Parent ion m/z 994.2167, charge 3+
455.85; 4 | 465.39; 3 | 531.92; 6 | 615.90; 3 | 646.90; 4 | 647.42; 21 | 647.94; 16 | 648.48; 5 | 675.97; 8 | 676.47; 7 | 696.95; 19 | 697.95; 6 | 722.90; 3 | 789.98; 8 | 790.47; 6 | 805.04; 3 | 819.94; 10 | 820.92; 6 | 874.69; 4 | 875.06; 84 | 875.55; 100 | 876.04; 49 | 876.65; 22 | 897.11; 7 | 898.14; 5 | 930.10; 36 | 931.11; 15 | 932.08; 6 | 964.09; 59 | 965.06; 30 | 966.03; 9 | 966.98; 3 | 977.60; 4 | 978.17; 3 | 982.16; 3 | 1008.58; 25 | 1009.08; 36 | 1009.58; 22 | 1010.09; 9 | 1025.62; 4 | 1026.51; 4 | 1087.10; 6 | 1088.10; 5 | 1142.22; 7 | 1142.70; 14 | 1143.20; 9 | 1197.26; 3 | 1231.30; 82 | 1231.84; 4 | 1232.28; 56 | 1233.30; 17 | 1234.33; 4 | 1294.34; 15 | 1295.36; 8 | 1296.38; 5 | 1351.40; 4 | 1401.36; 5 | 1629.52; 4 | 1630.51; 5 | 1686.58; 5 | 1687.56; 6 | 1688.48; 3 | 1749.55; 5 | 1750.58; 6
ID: [+229.1629]-GPQGQPGLPGLP[+15.9949]GPMGPPGLP[+15.9949]GIDGVK[+229.1629]
Match probability: 0.35
Observed mass: 2979.628 Da
Annotation: 465.39: y(7)++, 531.92: y(3), 646.90: y(4), 647.42: y(11)++, 675.97: y(12)++, 696.95: b(5), 697.95: b(5) 13C, 789.98: y(14)++, 875.55: y(16)++, 930.10: y(7), 931.11: y(7) 13C, 964.09: b(8), 965.06: b(8) 13C, 1009.08: y(19)++, 1025.62: b(20)++, 1142.70: y(22)++, 1231.30: b(11), 1294.34: y(11), 1295.36: y(11) 13C, 1351.40: y(12), 1401.36: b(13), 1629.52: b(15), 1630.51: b(15) 13C, 1686.58: b(16), 1687.56: b(16) 13C, 1749.55: y(16), 1750.58: y(16) 13C

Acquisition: Taxonomy: Homo sapiens. Sample conditions: material: lens capsule; fraction: 29% acetonitrile elution step. Proteolytic enzyme: trypsin. MS instrument: Orbitrap Fusion | fragmentation: CID. MS2 resolution: low (0.5 m/z tolerance).